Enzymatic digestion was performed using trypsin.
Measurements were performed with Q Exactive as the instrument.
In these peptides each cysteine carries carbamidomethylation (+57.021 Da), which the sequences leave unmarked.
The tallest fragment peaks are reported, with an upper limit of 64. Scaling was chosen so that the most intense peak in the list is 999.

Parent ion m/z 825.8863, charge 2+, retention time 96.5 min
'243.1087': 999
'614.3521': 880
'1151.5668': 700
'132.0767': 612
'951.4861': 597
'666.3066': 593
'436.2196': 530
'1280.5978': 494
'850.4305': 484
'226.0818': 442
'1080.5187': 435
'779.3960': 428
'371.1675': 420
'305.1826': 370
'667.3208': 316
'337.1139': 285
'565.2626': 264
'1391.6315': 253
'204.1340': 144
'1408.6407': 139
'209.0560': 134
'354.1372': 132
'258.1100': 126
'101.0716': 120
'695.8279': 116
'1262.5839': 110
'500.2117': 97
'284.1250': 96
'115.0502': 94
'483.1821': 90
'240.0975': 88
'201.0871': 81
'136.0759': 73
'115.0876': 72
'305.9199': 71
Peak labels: 204.13 y2 +GK | 305.18 y3 +T | 436.22 y4 +M | 565.26 y5 +E | 666.31 y6 +T | 779.40 y7 +I | 850.43 y8 +A | 951.49 y9 +T | 1080.52 y10 +E | 1151.57 y11 +A | 1280.60 y12 +E | 1408.64 y13 +Q | 243.11 b2 +NQ | 371.17 b3 +Q | 500.21 b4 +E | 1262.58 y12-H2O | 1391.63 y13-NH3 | 695.83 y13-H2O^2 | 226.08 b2-NH3 | 354.14 b3-NH3 | 483.18 b4-NH3 | 201.09 int. EA | 240.10 int. QE-H2O | 258.11 int. QE | 101.07 imm(Q)
Match: NQQEAETAITEMTGK [very strong]
Chemical formula: C66H111N19O28S
Mass error: +0.8 ppm
Intensity explained: 76%
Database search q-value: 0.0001
Protein match: RRM domain-containing protein (SHCRBa_115_J16_F_170, A0A059PZ40)
Location: 207-221
Neutral mass: 1649.758 Da